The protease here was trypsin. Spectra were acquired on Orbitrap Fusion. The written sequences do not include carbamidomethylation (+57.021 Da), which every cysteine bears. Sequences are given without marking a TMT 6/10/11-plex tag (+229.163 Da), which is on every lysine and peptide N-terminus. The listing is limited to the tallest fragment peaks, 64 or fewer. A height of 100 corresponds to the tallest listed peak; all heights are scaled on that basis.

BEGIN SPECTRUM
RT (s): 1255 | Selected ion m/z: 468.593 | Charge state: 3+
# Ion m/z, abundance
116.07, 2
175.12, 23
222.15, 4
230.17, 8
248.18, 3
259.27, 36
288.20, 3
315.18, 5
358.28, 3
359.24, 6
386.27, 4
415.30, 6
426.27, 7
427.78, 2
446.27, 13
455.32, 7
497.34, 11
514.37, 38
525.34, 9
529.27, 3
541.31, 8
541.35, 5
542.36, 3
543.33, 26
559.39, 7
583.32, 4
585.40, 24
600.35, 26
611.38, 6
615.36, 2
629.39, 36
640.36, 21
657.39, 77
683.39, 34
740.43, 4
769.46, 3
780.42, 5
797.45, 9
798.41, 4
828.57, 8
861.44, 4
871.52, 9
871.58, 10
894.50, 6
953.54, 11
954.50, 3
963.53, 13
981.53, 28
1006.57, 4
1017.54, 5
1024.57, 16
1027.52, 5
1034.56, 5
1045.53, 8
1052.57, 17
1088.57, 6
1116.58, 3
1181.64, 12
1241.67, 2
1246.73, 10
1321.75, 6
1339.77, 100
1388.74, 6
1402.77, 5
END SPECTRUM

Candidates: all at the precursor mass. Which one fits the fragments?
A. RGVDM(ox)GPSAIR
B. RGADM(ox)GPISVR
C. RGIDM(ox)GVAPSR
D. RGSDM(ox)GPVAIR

A fits best.

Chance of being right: 0.99
Assigned peaks: 657.39 [b4+], 514.37 [a3+], 629.39 [a4+], 683.39 [y7-CH4SO+], 981.53 [b8-CH4SO+], 543.33 [y5+], 600.35 [y6+], 175.12 [y1+], 640.36 [b4-NH3+], 1052.57 [b9-CH4SO+], 446.27 [y4+], 797.45 [b6-CH4SO+], 525.34 [b3-NH3+], 230.17 [intact tag], 1045.53 [b8+], 426.27 [b2-NH3+], 415.30 [a2+], 359.24 [y3+], 1088.57 [a9+], 894.50 [b7-CH4SO+], 1017.54 [a8+], 1027.52 [b8-H2O+], 386.27 [b1+], 798.41 [y8-CH4SO+], 740.43 [b5-CH4SO+], 222.15 [b2++], 861.44 [b6+], 583.32 [y6-NH3+], 358.28 [a1+], 1116.58 [b9+], 954.50 [y10-CH4SO+], 288.20 [y2+], 542.36 [b3+]